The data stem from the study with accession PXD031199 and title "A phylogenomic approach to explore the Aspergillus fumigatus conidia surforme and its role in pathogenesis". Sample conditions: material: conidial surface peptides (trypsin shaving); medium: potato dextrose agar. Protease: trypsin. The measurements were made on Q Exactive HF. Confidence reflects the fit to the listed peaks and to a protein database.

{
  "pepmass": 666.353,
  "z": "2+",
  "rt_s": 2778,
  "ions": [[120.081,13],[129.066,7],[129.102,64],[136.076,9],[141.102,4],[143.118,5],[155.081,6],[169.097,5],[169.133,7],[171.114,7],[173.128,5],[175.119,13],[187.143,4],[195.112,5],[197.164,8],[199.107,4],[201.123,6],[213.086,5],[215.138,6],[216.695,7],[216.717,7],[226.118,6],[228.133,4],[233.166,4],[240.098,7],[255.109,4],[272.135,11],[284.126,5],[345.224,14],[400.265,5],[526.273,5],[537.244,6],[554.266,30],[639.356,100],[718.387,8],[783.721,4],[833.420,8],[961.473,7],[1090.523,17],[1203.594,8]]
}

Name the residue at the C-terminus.
R, arginine.

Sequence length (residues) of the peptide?
11 residues long.

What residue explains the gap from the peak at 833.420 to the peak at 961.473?
The interval measures 128.053 and matches glutamine (Q), residue mass 128.059.

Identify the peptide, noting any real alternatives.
{"KIEQDMIELGR": "99%"}

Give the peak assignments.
{"y1": 175.12, "y3": 345.22, "y9-NH3(2+)": 537.24, "y6": 718.39, "y7": 833.42, "y8": 961.47, "y9": 1090.52, "y10": 1203.59}